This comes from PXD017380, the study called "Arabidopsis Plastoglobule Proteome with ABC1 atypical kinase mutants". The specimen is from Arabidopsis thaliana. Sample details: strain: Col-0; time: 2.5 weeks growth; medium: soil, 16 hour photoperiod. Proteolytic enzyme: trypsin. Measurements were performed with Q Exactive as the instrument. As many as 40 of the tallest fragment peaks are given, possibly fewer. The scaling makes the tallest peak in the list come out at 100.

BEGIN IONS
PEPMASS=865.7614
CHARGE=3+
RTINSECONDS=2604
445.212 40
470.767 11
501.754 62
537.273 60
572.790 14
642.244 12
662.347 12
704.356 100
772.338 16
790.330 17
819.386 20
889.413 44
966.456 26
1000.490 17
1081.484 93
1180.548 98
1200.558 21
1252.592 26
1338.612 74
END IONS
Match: C(+57.02)IQTASEVIAALSAVDFDPNATSSK
Reliability: fairly high, 90%
Other contenders: none close
Mass error: +3.5 ppm | Share of listed intensity explained: 64% | Backbone bonds with an ion: 8 of 24 | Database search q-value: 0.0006 | Stretches of unproven order: C1-E7, I9-L12, S13-A14, P19-K25
Explained peaks: {"704.36": "y7", "772.34": "b7-H2O", "790.33": "b7", "819.39": "y8", "889.41": "b8", "966.46": "y9", "1081.48": "y10", "1180.55": "y11", "1338.61": "y13"}